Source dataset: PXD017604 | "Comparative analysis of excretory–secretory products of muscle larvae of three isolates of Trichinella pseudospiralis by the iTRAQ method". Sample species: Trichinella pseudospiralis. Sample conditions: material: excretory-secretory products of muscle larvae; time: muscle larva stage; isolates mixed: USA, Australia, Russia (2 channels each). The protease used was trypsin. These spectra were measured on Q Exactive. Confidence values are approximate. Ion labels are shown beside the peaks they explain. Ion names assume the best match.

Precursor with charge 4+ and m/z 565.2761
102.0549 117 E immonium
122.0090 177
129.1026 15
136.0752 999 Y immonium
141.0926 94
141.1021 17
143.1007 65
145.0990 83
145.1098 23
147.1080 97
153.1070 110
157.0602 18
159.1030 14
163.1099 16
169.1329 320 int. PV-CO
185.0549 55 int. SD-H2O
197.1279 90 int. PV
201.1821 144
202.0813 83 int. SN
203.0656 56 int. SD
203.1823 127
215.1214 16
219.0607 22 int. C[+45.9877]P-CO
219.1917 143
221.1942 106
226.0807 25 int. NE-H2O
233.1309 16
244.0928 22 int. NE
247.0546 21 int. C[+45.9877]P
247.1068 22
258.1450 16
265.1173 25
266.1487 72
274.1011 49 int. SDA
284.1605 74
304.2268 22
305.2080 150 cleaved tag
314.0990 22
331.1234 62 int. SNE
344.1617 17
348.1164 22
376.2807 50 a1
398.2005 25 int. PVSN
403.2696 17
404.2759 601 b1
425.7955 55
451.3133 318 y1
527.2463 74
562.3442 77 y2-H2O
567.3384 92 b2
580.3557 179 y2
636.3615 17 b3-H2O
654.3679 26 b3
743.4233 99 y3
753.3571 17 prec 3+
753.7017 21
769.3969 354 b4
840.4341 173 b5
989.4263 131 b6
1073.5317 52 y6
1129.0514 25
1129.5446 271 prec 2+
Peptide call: [+304.2054]-VYSDAC[+45.9877]PVSNEYEK[+304.2054] (99%)
Molecular formula: C84[13C]14H152N22[15N]2O32S2
Precursor mass error: -4.6 ppm
Bonds covered: 10 of 13
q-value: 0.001
Precursor neutral mass: 2257.075 Da
Residues the ladder does not order: P7-V8, S9-E11